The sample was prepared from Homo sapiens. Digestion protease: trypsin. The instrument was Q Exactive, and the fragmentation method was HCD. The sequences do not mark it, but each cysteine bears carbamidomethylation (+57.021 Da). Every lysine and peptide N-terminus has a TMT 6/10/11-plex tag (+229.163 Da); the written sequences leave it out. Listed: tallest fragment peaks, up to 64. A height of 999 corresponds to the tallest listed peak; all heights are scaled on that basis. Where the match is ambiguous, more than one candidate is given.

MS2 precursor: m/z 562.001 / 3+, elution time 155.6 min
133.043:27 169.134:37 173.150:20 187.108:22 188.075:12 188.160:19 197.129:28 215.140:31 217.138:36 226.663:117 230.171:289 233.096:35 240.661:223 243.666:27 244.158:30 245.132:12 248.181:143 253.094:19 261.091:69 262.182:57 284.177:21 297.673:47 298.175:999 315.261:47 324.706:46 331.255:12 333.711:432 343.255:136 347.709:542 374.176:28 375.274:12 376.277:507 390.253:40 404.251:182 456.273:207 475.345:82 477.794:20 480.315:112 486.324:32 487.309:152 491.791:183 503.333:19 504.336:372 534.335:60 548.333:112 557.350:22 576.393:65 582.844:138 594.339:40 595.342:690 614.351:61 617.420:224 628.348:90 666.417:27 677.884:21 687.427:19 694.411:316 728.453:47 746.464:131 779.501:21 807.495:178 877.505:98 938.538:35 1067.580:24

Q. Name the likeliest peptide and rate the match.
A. LHDVLMELQK
Estimated confidence: very strong

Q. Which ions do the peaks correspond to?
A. {"217.138": "internal LM-CO", "230.171": "tag ion", "233.096": "internal ME-CO", "240.661": "b2^2", "244.158": "y2-NH3^2", "245.132": "internal LM", "253.094": "internal HD", "261.091": "internal ME", "298.175": "b3^2", "315.261": "a1", "343.255": "b1", "347.709": "b4^2", "374.176": "internal LME", "376.277": "y1", "404.251": "b5^2", "480.315": "b2", "486.324": "y2-H2O", "487.309": "y2-NH3", "504.336": "y2", "594.339": "y8-NH3^2", "595.342": "b3", "617.420": "y3", "666.417": "a4", "694.411": "b4", "728.453": "y4-H2O", "746.464": "y4", "779.501": "a5", "807.495": "b5", "877.505": "y5", "938.538": "b6", "1067.580": "b7"}

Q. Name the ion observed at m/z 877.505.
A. Identity of m/z 877.505: y5 - the last 5 residues (MELQK), charge 1+.

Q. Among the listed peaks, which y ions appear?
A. y1, y2, y3, y4 and y5.

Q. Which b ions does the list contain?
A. b1, b2, b3, b4, b5, b6 and b7.

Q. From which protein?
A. Utrophin (UTRN, P46939), residues 415 to 424.